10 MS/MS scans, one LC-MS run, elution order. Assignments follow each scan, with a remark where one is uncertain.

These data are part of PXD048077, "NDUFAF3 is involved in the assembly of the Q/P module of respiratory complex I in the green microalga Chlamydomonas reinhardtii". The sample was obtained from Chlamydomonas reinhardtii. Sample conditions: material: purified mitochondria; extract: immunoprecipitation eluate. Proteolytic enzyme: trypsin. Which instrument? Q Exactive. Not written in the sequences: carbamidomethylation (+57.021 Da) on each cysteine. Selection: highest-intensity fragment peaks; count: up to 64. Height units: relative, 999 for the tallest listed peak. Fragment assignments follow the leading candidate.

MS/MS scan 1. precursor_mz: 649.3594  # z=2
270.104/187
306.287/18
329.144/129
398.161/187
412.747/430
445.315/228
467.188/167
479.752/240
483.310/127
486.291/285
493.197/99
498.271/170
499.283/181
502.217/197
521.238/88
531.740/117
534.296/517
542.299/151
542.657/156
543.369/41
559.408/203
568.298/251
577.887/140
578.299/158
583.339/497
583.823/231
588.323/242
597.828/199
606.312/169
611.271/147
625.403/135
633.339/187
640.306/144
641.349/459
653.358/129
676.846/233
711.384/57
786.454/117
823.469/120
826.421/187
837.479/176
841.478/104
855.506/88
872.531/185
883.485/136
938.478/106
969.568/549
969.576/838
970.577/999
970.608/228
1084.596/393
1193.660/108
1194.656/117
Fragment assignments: y(4) at 445.315 | y(8) at 872.531 | y(9) +P at 969.576 | y(10) +D at 1084.596 | b(3) +NVD at 329.144 | b(6) +PNA at 611.271 | y(8)-NH3 at 855.506 | y(10)-NH3++ at 534.296 | y(11)-H2O++ at 583.339 | y(11)-NH3++ at 583.823 | internal-PNAELK at 653.358 | y(9) isotope at 970.577
Sequence: NVDPNAELKGLK (90%)
Chemical formula: C56H96N16O19
Theoretical neutral mass: 1296.7038 Da
Protein's organism: Chlamydomonas reinhardtii
Measured neutral mass: 1296.704 Da

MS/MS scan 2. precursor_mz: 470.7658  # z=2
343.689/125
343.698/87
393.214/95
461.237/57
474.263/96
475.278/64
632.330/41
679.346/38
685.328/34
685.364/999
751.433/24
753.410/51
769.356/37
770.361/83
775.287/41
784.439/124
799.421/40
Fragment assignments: y(4) at 474.263 | y(6) +PN at 685.364 | y(7) +V at 784.439
Sequence: GVVPNLEGR (90%)
Chemical formula: C40H69N13O13
Theoretical neutral mass: 939.5138 Da
Protein's organism: Chlamydomonas reinhardtii
Measured neutral mass: 939.517 Da

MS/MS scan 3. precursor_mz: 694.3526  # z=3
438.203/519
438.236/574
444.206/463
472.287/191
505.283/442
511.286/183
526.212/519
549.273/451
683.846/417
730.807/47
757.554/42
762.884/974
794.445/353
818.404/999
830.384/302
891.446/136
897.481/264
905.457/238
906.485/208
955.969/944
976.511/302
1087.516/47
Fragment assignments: y(3) +YQK at 438.236 | y(6) +VEK at 794.445 | y(11)++ at 683.846 | y(13)++ +SA at 762.884 | y(16)++ +GSL at 891.446 | y(17)++ +E at 955.969 | b(5) at 444.206 | b(9) at 830.384 | y(7)-H2O at 905.457
Sequence: GLEGSLSADEAKEVEKYQK (90%)
Chemical formula: C89H145N23O34
Theoretical neutral mass: 2080.0324 Da
Protein's organism: Chlamydomonas reinhardtii
Measured neutral mass: 2080.036 Da

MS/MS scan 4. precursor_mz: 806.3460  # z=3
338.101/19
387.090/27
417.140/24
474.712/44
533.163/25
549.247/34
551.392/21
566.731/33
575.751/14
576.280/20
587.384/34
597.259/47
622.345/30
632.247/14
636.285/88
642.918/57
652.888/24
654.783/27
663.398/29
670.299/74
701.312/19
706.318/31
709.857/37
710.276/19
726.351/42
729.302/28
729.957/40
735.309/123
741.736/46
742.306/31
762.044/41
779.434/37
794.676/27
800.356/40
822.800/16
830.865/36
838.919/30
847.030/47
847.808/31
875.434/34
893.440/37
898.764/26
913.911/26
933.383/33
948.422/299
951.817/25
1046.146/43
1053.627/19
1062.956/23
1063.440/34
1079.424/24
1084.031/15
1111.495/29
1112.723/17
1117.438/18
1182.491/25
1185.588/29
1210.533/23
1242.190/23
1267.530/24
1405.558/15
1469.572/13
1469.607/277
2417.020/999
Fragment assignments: y(4) at 549.247 | y(5) +S at 636.285 | y(8) +PSQ at 948.422 | y(8)++ at 474.712 | y(9) +D at 1063.440 | y(10) +F at 1210.533 | y(11) +G at 1267.530 | b(4) at 533.163 | b(5) +V at 632.247 | b(9)++ at 575.751 | b(12) +GFD at 1469.607 | b(12)++ at 735.309 | y(10)-NH3++ at 597.259 | b(3)-NH3 at 387.090 | b(6)-H2O at 742.306 | b(9)-H2O++ at 566.731 | precursor at 2417.020
Sequence: CQDEVKDQFGFDPSQSDQMR (90%)
Chemical formula: C99H149N29O38S2
Theoretical neutral mass: 2416.0060 Da
Protein's organism: Chlamydomonas reinhardtii
Measured neutral mass: 2416.016 Da

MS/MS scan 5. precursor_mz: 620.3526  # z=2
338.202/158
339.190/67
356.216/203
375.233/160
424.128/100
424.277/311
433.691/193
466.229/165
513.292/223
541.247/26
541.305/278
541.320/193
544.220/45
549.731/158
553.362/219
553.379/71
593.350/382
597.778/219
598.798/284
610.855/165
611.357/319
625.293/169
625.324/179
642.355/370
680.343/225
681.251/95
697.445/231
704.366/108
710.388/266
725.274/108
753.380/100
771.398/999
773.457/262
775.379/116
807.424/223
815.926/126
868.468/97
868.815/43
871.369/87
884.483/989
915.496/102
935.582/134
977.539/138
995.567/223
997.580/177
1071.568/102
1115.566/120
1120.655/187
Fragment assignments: y(7) at 642.355 | y(8) +E at 771.398 | y(9) +L at 884.483 | b(3) +ELL at 356.216 | y(7)-NH3 at 625.324 | y(8)-H2O at 753.380
Sequence: ELLLEGNPVGAK (90%)
Chemical formula: C55H94N14O18
Theoretical neutral mass: 1238.6871 Da
Protein's organism: Chlamydomonas reinhardtii
Measured neutral mass: 1238.691 Da

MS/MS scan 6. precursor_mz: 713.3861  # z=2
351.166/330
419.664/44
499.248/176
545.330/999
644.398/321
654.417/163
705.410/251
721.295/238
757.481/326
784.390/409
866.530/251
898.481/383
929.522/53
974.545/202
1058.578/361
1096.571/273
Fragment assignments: y(5) at 545.330 | y(6) +V at 644.398 | y(7) +I at 757.481 | y(9) +DG at 929.522 | y(10) +E at 1058.578 | b(3)-NH3 at 351.166
Sequence: [Gln->pyro-Glu]-QQKEDGIVGVLEK (90%)
Chemical formula: C62H104N16O22
Theoretical neutral mass: 1424.7511 Da
Protein's organism: Chlamydomonas reinhardtii
Measured neutral mass: 1424.758 Da

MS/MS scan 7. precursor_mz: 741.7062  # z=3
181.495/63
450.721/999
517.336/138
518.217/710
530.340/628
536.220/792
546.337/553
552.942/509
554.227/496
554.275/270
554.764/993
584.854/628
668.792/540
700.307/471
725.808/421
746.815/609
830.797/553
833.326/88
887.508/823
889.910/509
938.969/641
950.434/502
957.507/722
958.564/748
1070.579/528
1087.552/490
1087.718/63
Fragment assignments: y(5) at 517.336 | y(8) +ELQ at 887.508 | y(9) +A at 958.564 | b(7) at 554.227 | b(11) at 950.434 | b(15)++ at 668.792 | y(10)-NH3 at 1070.579 | b(7)-H2O at 536.220
Sequence: TGHGSGGLPADGEEAELQAVLSK (60%)
Measured neutral mass: 2222.097 Da

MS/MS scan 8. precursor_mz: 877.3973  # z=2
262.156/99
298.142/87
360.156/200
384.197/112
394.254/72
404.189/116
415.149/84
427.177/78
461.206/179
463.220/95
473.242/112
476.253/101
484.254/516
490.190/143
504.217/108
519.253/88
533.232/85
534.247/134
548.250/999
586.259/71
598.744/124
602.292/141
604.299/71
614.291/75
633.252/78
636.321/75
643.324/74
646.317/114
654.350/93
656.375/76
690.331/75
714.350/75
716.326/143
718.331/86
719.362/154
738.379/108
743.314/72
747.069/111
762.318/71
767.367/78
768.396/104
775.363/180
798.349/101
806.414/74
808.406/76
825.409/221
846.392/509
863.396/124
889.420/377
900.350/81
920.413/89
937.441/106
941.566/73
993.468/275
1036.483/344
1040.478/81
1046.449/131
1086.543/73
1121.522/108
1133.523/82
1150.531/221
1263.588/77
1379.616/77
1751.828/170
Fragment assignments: y(4) at 404.189 | y(5) +E at 533.232 | y(6) +L at 646.317 | y(7) +E at 775.363 | y(8) +A at 846.392 | y(9) +F at 993.468 | y(10) +Q at 1121.522 | y(12) +EE at 1379.616 | b(4) at 504.217 | b(5) +E at 633.252 | b(6)-H2O at 743.314
Sequence: TCLEEQFAELEGGDR (99%)
Chemical formula: C72H112N20O29S
Theoretical neutral mass: 1752.7625 Da
Protein's organism: Chlamydomonas reinhardtii
Measured neutral mass: 1752.780 Da
Probably mixed in: IMDEINFGNGLPEM[Oxidation]R (2+, m/z 876.41): y(4) at 548.250 | b(6) at 716.326 | b(7) at 863.396 | y(8) at 889.420 | y(9) at 1036.483 | y(10) at 1150.531

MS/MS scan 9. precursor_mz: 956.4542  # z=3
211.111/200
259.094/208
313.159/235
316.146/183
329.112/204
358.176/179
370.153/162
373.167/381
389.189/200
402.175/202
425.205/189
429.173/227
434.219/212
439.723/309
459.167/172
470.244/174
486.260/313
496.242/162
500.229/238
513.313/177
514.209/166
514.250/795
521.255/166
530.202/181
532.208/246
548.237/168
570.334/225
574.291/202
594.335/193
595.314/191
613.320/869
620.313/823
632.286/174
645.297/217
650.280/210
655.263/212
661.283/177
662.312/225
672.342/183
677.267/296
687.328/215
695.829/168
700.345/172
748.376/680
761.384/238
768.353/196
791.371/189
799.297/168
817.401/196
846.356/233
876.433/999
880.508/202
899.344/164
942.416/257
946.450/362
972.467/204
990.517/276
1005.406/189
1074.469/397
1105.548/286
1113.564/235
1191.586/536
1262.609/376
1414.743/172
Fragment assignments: y(4) at 434.219 | y(5) +S at 521.255 | y(6) +V at 620.313 | y(7) +Q at 748.376 | y(8) +Q at 876.433 | y(11) +SDL at 1191.586 | y(12) +A at 1262.609 | y(14)++ +GA at 695.829 | b(5) at 514.250 | b(6) +V at 613.320 | b(8) +FG at 817.401 | b(9) +E at 946.450 | y(9)-H2O++ at 486.260 | y(14)-NH3++ at 687.328 | b(5)-H2O at 496.242 | b(6)-H2O at 595.314 | internal-EE at 259.094
Sequence: AAEELVFGEDEVTSGAASDLQQVSGMAR (90%)
Chemical formula: C119H191N33O47S
Theoretical neutral mass: 2866.3291 Da
Protein's organism: Chlamydomonas reinhardtii
Measured neutral mass: 2866.341 Da

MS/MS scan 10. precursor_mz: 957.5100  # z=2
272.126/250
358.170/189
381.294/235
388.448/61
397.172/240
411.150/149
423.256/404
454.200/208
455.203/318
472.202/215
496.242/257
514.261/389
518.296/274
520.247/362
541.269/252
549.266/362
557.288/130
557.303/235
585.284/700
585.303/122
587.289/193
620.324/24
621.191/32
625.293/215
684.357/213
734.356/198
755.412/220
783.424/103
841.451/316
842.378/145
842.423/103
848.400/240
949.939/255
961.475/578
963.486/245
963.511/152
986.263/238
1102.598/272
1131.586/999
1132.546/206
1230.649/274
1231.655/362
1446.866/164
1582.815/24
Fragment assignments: y(6) at 734.356 | y(7) +N at 848.400 | y(8) +I at 961.475 | y(10) +GL at 1131.586 | y(11) +V at 1230.649 | b(5) at 472.202 | b(6) +L at 585.284 | b(7) +V at 684.357 | b(8) +V at 783.424 | y(10)-H2O++ at 557.288 | b(5)-H2O at 454.200 | internal-VGD at 272.126 | y(11) isotope at 1231.655
Sequence: AVGDELVVGLINDAEIMR (90%)
Chemical formula: C82H140N22O28S
Theoretical neutral mass: 1912.9928 Da
Protein's organism: Chlamydomonas reinhardtii
Measured neutral mass: 1913.005 Da